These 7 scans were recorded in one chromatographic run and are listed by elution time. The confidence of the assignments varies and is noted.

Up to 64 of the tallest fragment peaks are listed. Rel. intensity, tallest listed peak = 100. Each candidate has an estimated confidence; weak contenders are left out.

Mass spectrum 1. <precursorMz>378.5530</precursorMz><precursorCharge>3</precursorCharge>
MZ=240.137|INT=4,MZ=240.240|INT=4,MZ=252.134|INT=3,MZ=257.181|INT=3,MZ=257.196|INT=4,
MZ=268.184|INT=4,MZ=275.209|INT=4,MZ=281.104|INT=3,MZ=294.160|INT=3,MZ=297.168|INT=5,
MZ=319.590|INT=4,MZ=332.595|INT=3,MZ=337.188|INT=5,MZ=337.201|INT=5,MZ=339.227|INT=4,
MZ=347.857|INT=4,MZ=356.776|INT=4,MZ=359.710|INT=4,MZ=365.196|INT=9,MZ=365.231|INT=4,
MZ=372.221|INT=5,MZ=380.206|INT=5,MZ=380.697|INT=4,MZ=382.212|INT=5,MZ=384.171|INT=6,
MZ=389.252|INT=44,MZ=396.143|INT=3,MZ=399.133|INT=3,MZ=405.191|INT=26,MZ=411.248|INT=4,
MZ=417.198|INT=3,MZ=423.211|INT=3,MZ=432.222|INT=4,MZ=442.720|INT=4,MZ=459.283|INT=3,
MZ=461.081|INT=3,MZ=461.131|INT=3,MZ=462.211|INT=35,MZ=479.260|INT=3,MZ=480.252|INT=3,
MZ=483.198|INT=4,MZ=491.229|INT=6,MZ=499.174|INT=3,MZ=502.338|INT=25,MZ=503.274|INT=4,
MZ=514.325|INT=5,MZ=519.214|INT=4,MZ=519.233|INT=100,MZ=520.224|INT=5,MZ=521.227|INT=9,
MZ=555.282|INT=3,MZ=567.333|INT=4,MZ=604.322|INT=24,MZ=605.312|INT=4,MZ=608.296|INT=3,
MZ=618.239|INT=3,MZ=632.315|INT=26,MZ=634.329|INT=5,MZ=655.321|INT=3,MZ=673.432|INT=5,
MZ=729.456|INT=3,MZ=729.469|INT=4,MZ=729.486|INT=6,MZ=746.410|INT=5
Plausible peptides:
* [-18.0106]-EGVHGGLINKK: tentative, 60%
Labelled peaks:
240.137: a3
257.196: y2-H2O
275.209: y2
365.196: internal-HGGL
365.231: y7(2+)
372.221: y3-NH3
389.252: y3
405.191: b4
462.211: b5
502.338: y4
519.233: b6
604.322: a7
632.315: b7
729.456: y7

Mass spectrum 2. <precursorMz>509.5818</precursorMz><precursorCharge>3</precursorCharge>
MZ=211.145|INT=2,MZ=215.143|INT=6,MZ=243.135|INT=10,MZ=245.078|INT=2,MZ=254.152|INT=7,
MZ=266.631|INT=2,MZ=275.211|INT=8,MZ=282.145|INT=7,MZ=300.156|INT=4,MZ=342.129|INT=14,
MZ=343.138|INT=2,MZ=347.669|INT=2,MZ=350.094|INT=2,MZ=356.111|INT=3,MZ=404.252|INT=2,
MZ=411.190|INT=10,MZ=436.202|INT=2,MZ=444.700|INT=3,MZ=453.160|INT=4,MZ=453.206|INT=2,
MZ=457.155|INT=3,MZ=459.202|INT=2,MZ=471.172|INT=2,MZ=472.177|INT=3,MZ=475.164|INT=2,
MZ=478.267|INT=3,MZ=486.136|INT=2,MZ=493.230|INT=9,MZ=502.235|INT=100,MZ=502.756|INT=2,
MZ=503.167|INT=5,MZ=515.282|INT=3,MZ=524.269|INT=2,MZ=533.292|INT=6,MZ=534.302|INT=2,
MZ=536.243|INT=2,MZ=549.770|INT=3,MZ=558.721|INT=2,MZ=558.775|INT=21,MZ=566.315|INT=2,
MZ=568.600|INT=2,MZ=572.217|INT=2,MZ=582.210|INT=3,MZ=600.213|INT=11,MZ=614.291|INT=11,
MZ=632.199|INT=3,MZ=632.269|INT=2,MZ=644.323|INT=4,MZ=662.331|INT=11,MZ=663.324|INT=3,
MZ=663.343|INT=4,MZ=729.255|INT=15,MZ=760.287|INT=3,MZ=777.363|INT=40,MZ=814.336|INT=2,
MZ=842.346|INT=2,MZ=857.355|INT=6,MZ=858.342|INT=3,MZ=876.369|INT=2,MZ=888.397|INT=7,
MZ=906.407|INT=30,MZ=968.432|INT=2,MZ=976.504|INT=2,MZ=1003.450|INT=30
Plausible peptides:
* EGLE[-18.0106]LPEDEEEKK: fairly confident, 90%
Labelled peaks:
211.145: internal-LP
245.078: internal-ED
275.211: y2
282.145: b3-H2O
300.156: b3
342.129: internal-PED
404.252: y3
411.190: b4
444.700: y7-H2O(2+)
471.172: internal-PEDE
493.230: y8-H2O(2+)
502.235: y8(2+)
515.282: y4-H2O
524.269: b5
533.292: y4
549.770: y9-H2O(2+)
558.775: y9(2+)
600.213: internal-PEDEE
614.291: y10(2+)
644.323: y5-H2O
662.331: y5
729.255: internal-PEDEEE
777.363: y6
888.397: y7-H2O
906.407: y7
1003.450: y8

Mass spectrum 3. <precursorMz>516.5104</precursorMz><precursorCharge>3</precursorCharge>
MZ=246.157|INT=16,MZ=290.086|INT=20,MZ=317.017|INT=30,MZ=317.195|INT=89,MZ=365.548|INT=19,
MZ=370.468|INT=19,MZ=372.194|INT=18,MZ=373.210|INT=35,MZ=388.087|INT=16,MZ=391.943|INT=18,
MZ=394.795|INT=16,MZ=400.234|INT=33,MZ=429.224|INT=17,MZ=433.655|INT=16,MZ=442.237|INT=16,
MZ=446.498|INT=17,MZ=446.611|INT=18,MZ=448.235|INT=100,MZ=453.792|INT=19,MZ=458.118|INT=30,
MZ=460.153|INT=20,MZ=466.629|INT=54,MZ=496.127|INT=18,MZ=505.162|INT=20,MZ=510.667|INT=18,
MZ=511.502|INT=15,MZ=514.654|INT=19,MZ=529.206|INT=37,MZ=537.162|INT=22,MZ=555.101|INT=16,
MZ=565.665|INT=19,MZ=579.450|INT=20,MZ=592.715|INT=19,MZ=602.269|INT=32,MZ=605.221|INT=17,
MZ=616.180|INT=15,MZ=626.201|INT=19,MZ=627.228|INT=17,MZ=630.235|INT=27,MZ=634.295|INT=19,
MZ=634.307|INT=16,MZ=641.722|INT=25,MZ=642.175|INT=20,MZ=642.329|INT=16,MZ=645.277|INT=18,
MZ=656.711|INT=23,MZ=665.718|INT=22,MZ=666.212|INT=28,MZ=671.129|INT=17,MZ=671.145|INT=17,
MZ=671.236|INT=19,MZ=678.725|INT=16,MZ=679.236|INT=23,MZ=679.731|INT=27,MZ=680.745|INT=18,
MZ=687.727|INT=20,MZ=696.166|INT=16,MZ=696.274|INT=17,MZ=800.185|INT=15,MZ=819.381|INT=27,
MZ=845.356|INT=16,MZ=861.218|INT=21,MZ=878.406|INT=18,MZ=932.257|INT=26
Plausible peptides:
* DC[+71.0371]EQAENWMAAR plus an iron(III) ion in place of three protons (+52.911 Da), site not determined: fairly confident, 90%
Labelled peaks:
246.157: y2
290.086: b2
317.195: y3
448.235: y4
634.307: y5
671.129: b5
800.185: b6

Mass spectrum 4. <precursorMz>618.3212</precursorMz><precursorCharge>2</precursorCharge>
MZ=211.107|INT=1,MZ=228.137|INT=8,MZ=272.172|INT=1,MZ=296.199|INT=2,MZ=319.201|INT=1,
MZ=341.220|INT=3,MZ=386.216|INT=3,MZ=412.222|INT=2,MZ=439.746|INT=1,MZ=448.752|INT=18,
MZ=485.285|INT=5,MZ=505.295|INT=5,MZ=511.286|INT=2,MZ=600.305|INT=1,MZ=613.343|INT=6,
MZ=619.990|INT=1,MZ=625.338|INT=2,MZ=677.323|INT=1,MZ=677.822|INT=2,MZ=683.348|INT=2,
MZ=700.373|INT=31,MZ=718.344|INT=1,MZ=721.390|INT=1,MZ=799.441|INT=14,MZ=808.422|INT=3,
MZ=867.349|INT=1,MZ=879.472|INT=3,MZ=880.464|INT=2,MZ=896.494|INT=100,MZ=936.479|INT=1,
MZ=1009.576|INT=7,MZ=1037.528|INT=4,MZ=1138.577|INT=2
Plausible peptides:
* PTTQSSAMLATK: fairly confident, 90%
Labelled peaks:
721.390: y7
808.422: y8
936.479: y9
1037.528: y10
1138.577: y11

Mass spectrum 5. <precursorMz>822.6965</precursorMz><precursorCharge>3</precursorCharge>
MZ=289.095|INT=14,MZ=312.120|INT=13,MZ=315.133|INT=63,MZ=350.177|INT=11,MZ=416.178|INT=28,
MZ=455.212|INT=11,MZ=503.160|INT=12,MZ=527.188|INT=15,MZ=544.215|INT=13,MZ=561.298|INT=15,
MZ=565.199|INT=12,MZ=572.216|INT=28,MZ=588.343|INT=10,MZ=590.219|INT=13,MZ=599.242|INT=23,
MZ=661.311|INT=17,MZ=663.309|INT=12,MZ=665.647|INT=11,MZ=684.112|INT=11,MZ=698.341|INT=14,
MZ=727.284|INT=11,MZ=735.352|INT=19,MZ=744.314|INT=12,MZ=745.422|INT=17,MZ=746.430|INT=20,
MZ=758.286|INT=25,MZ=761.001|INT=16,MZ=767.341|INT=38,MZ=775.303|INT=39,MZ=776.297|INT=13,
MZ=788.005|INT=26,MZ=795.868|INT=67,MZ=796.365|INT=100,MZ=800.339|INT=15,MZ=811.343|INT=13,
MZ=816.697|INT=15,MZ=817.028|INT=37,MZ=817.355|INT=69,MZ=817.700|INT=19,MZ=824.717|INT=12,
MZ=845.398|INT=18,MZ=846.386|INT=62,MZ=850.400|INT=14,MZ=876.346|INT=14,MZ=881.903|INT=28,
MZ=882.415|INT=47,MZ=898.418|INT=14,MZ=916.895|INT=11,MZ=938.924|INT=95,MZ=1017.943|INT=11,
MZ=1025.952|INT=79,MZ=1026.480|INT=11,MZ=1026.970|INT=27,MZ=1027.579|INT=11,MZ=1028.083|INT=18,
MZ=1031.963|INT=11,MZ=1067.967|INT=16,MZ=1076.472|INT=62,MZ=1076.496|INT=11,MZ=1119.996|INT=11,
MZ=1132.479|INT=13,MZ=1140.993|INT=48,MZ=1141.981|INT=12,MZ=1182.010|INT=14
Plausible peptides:
* NAETC[+71.0371]NATGPDLEFSM[+15.9949]HDGTIR: fairly confident, 95%
Labelled peaks:
289.095: internal-C[+71.0371]N
315.133: b3
416.178: b4
455.212: internal-PDLE
561.298: y5
572.216: b5-H2O
590.219: b5
661.311: y11(2+)
735.352: y13-CH4SO(2+)
758.286: b7-NH3
761.001: y20(3+)
767.341: y13(2+)
775.303: b7
795.868: y14(2+)
796.365: y14(2+) M+1
816.697: parent-H2O(3+)
817.028: parent-NH3(3+)
817.355: parent-NH3(3+) M+1
845.398: y7
846.386: y15(2+)
876.346: b8
881.903: y16(2+)
938.924: y17(2+)
1025.952: y18(2+)
1067.967: y19-NH3(2+)
1076.472: y19(2+)
1132.479: y20-NH3(2+)
1140.993: y20(2+)

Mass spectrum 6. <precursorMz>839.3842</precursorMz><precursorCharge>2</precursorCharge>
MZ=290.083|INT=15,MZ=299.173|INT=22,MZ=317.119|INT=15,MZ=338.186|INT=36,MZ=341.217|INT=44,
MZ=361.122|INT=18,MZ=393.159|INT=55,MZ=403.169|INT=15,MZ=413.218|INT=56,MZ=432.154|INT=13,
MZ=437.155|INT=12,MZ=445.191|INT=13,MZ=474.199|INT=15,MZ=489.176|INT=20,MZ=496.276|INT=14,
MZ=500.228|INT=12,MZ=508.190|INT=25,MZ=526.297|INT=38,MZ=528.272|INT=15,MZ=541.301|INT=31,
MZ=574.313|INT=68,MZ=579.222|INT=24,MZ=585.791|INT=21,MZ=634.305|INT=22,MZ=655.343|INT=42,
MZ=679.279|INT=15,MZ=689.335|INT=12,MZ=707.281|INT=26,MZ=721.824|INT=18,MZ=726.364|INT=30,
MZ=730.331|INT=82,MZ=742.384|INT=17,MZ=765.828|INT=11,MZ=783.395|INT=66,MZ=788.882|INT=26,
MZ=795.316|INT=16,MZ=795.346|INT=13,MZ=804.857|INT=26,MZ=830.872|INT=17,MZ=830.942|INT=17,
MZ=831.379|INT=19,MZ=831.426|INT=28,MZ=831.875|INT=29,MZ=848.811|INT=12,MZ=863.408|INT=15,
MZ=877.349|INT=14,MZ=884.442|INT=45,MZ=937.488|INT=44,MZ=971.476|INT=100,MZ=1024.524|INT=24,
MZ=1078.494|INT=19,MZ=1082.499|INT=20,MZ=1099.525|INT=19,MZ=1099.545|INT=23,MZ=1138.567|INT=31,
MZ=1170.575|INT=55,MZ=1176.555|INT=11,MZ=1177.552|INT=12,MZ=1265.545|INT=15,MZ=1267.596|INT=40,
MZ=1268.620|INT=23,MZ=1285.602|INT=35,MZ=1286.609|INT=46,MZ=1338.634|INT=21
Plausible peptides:
* AFC[+71.0371]DAQSTQEIHEK: confident, 99%
Labelled peaks:
393.159: b3
413.218: y3
489.176: internal-C[+71.0371]DAQ
508.190: b4
526.297: y4
579.222: b5
585.791: y10(2+)
634.305: y11-H2O(2+)
655.343: y5
707.281: b6
721.824: y12-NH3(2+)
730.331: y12(2+)
783.395: y6
795.346: y13-NH3(2+)
830.872: parent-NH3(2+)
831.379: parent-NH3(2+) M+1
831.875: parent-NH3(2+) M+2
877.349: b8-H2O
884.442: y7
971.476: y8
1082.499: y9-NH3
1099.545: y9
1170.575: y10
1265.545: b11
1267.596: y11-H2O
1285.602: y11
1286.609: y11 M+1

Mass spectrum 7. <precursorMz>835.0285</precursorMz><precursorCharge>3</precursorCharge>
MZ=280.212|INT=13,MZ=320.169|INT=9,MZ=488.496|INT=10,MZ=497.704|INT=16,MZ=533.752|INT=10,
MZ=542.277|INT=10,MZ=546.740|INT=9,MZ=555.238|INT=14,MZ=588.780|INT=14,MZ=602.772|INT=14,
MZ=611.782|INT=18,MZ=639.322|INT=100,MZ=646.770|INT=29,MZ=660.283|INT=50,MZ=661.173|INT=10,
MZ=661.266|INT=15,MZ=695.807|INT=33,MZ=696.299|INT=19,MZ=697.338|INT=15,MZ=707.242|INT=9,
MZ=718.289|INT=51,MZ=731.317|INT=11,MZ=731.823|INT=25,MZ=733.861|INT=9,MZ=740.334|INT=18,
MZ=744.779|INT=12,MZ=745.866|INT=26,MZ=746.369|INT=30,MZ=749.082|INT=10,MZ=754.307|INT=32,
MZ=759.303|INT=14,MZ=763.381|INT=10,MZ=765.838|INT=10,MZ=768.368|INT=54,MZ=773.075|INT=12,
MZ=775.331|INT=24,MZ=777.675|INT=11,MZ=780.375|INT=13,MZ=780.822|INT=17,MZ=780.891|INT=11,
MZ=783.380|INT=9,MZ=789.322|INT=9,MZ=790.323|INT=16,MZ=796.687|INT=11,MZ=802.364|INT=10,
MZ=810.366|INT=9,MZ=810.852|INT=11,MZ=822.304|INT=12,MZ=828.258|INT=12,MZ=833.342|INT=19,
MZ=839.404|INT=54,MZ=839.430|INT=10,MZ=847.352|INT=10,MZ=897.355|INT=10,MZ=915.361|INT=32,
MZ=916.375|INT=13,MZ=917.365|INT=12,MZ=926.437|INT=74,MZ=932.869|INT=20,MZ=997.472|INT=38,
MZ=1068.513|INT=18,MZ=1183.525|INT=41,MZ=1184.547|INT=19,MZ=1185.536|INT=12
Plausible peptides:
* TATC[+71.0371]HSSSS[+79.9663]PPIDAASAEPYGFR: leaning, 80%
* TATC[+71.0371]HSSS[+79.9663]SPPIDAASAEPYGFR: doubtful, 10%
The doubt is over which residue is modified.
Labelled peaks (best match):
320.169: y5(2+)
542.277: y4
555.238: b11-H3PO4(2+)
611.782: b12-H3PO4(2+)
639.322: y5
697.338: y13(2+)
718.289: b13(2+)
731.317: a7
740.334: b15-H3PO4(2+)
745.866: y14(2+)
746.369: y14(2+) M+1
759.303: b7
768.368: y6
780.375: y15-H3PO4(2+)
789.322: b15(2+)
802.364: parent-H3PO4(3+)
839.404: y7
915.361: b9-H3PO4
926.437: y8
932.869: b18(2+)
997.472: y9
1068.513: y10
1183.525: y11

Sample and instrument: organism=Homo sapiens. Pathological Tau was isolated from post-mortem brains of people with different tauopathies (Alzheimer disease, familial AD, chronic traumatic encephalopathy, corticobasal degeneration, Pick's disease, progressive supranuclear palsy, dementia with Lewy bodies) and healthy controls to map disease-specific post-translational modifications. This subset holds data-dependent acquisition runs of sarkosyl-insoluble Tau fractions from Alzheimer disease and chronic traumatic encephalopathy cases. Conditions of this sample: material: cerebral cortex; clinical group: chronic traumatic encephalopathy; extract: sarkosyl-insoluble fraction. Proteins were subjected to digestion with trypsin. MS used: timsTOF Pro.